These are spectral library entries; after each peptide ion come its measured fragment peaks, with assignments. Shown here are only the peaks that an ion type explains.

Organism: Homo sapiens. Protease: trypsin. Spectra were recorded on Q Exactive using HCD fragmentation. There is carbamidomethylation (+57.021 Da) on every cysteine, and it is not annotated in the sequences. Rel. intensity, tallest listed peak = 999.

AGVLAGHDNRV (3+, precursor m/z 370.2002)
86.097	999	imm(L/I)
101.071	116	a2
110.072	151	imm(H)
112.087	31	imm(R-NH3)
129.066	134	b2
129.102	390	int. GV-CO
157.097	87	int. GV
157.133	87	int. LA-CO
185.129	62	int. LA
185.165	141	int. VL-CO
195.088	37	int. GH
213.160	53	int. VL
228.134	55	b3
270.180	81	int. GVL
320.662	240	y5++
349.171	236	y6++
384.690	344	y7++
388.230	202	y3
441.233	296	y8++
490.771	29	y9++
503.256	172	y4
519.279	57	y10++
640.317	74	y5
697.336	262	y6
768.373	262	y7
881.457	64	y8
Est. probability: 99%

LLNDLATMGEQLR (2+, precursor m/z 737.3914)
102.055	201	imm(E)
104.053	135	imm(M)
175.119	297	y1
199.180	580	a2
227.175	318	b2
343.161	367	int. LND
456.244	247	b4
602.326	357	y5
733.369	293	y6
834.414	728	y7
905.450	999	y8
1018.532	325	y9
1133.562	217	y10
1247.602	410	y11
Est. probability: 99%